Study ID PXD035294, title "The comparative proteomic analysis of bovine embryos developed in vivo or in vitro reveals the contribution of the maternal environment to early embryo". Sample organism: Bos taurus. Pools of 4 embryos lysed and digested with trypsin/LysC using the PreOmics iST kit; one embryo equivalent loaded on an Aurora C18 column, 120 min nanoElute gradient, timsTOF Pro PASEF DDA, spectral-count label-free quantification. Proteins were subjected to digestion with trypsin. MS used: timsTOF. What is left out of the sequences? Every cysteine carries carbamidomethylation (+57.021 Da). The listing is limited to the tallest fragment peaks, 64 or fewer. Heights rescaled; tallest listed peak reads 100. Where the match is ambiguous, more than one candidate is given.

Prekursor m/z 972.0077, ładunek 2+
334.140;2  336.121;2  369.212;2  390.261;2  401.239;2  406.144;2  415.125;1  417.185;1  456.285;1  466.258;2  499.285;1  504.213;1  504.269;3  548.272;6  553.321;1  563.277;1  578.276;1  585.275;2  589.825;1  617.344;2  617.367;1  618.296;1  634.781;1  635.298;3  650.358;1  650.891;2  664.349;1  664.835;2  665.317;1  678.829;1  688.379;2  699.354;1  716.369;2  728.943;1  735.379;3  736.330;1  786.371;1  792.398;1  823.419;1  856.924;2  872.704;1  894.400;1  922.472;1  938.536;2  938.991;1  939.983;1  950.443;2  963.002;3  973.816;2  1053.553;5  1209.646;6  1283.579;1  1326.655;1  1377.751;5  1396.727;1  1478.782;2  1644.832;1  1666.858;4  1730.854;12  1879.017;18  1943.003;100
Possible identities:
#1 VISTM[Oxidation]SVGVDHLALDEIK, very strong, 99%
Error: -3.7 ppm; Bonds covered: 11 of 17; Taxon: Bos taurus; Observed mass: 1942.001 Da
Peak labels: 334.140 [int M[Oxidation]SV], 336.121 [int STM[Oxidation]], 401.239 [b4], 504.269 [y4], 548.272 [b5], 617.344 [y5], 635.298 [b6], 688.379 [y6], 716.369 [b7-H2O], 856.924 [y16-H2O^2+], 922.472 [y17^2+], 938.536 [y8], 963.002 [precursor-H2O^2+], 1053.553 [y9], 1209.646 [y11], 1326.655 [b13], 1377.751 [y13-H2O], 1478.782 [y14-CH4SO], 1666.858 [y16-CH4SO], 1730.854 [y16], 1943.003 [precursor]